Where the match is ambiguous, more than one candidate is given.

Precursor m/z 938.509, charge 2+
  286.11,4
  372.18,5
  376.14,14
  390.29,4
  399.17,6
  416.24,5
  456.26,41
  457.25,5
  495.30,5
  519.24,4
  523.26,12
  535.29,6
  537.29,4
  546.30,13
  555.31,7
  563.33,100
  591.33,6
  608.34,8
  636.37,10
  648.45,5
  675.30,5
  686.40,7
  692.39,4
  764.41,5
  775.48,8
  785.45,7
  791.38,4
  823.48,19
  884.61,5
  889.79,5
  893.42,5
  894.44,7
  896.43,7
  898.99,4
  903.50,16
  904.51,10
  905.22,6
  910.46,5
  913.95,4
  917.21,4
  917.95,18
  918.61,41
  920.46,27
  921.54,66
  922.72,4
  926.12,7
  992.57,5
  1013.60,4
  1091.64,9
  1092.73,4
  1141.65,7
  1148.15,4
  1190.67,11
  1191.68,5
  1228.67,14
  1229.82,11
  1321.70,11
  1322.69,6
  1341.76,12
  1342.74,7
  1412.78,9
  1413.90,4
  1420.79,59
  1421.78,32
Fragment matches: y4 at 456.26; y5 at 555.31; y6 at 686.40; y7 at 785.45; y8 at 884.61; y9 at 1013.60; y10 at 1141.65; y11 at 1228.67; y12 at 1341.76; y13 at 1412.78; y14^2 at 775.48; b6 at 535.29; b7 at 648.45; b10 at 992.57; b11 at 1091.64; b11^2 at 546.30; b12 at 1190.67; b13 at 1321.70; b14 at 1420.79; y5-18 at 537.29; y4 isotope at 457.25; b11 isotope at 1092.73; b12 isotope at 1191.68; y11 isotope at 1229.82; b13 isotope at 1322.69; y12 isotope at 1342.74; y13 isotope at 1413.90; b14 isotope at 1421.78
Proposed sequence: AAIAHALSQEVVMVPPSR [confident]
Chemical formula: C82H138N24O24S | Calculated mass: 1875.0037 Da | Share of listed intensity explained: 41% | Bonds covered: 11 of 17 | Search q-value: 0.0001 | Source protein: WD40 repeat-containing protein SMU1 (CHLRE_01g020400v5, A8HPU4) | Residues: 143-160 | Observed mass: 1875.003 Da

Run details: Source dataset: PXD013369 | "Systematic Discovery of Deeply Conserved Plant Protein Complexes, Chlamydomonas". Source organism: Chlamydomonas reinhardtii. The sample: run type: fraction series; material: whole cells; fraction: 50. Proteins were proteolysed with trypsin. Fragmented using CID. Fragment masses are of low resolution, good to about 0.5 m/z.